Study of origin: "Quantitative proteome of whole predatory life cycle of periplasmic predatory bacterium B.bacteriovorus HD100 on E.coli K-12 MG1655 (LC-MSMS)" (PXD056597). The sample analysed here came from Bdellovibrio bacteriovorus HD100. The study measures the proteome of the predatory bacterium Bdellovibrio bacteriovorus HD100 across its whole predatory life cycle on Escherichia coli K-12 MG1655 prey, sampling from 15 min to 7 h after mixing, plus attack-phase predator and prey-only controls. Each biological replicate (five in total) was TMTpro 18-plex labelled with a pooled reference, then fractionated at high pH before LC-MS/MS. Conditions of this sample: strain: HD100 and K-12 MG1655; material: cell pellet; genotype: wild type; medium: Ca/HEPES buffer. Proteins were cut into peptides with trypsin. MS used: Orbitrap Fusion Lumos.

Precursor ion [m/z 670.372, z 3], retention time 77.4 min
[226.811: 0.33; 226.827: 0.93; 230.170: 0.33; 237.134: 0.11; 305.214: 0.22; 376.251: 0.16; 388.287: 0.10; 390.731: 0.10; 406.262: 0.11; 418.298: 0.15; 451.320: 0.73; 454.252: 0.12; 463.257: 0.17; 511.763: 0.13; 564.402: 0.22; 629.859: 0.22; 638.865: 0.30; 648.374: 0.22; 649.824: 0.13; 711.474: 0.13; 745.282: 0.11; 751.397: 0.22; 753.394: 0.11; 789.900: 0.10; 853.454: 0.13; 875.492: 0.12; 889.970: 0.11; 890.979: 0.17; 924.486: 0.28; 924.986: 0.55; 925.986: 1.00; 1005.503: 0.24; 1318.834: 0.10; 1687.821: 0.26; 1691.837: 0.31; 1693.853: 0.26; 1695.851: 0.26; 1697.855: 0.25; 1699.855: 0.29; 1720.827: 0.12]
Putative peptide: [TMTpro]-TVMDRDFEFLK[TMTpro]
Estimated confidence: almost certain, 99%
Bond coverage: 7 of 10
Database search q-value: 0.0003
From protein: Transcription factor CBF/NF-Y/archaeal histone domain-containing protein (Bd3044, Q6MIV3)
Taxon: Bdellovibrio bacteriovorus
Measured neutral mass: 2008.094 Da
Matched peaks: y1 at 451.320, b6-NH3 at 1005.503, y2 at 564.402, y7 2+ at 629.859, b4 at 751.397, intact tag at 305.214, b6 2+ at 511.763, y3 at 711.474, b8 2+ at 649.824, b5 2+ at 454.252, b1 at 406.262